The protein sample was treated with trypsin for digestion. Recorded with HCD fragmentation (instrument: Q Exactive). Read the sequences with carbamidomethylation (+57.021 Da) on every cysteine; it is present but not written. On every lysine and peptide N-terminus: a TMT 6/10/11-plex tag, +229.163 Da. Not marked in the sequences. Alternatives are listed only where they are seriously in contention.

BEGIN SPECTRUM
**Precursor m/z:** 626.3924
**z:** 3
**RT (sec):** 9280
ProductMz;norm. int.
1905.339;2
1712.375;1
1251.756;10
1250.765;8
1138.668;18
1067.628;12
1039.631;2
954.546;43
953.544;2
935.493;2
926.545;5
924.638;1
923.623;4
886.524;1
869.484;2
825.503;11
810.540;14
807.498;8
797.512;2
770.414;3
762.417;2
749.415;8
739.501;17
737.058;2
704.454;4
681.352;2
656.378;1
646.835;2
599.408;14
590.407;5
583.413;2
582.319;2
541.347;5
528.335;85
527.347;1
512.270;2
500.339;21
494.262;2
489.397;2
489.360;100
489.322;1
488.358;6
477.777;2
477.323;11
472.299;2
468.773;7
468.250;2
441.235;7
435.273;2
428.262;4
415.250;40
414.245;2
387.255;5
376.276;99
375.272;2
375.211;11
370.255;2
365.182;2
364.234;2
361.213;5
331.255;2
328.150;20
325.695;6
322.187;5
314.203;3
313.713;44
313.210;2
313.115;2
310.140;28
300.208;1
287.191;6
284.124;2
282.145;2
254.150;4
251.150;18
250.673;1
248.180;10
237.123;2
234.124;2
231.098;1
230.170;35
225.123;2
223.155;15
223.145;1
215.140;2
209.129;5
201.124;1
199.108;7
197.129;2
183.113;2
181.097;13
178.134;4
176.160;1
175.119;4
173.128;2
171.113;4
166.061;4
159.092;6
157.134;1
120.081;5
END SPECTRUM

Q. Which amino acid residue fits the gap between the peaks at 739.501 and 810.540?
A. The two peaks differ by 71.039; this matches alanine (A), residue mass 71.037.

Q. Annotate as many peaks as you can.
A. 376.276 is y1 +K; 489.360 is y2 +L; 313.713 is y3^2+ +H; 739.501 is y4 +L; 370.255 is y4^2+; 810.540 is y5 +A; 923.623 is y6 +L; 1250.765 is y9 +PTE; 287.191 is b1 +G; 415.250 is b2 +Q; 528.335 is b3 +I; 825.503 is b6 +VPT; 954.546 is b7 +E; 1067.628 is b8 +L; 1138.668 is b9 +A; 1251.756 is b10 +L; 807.498 is b6-H2O; 387.255 is a2; 500.339 is a3; 797.512 is a6; 926.545 is a7; 1039.631 is a8; 171.113 is internal-PT-CO; 181.097 is internal-PT-H2O; 197.129 is internal-VP; 199.108 is internal-PT; 223.155 is internal-LH-CO; 231.098 is internal-TE; 251.150 is internal-LH; 310.140 is internal-PTE-H2O; 322.187 is internal-ALH; 328.150 is internal-PTE; 364.234 is internal-LHL; 435.273 is internal-LALH; 441.235 is internal-PTEL; 512.270 is internal-PTELA; 230.170 is intact tag

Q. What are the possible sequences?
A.
#1 GQIVPTELALHLK - 99%

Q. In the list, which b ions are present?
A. b1, b2, b3, b6, b7, b8, b9 and b10.

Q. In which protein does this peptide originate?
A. BLOC-2 complex member HPS3 (HPS3, Q969F9), residues 722 to 734.

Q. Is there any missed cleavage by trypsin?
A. Zero missed sites.

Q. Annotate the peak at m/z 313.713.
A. The signal at m/z 313.713 is annotated y3^2+: the last 3 residues (HLK), charge 2+.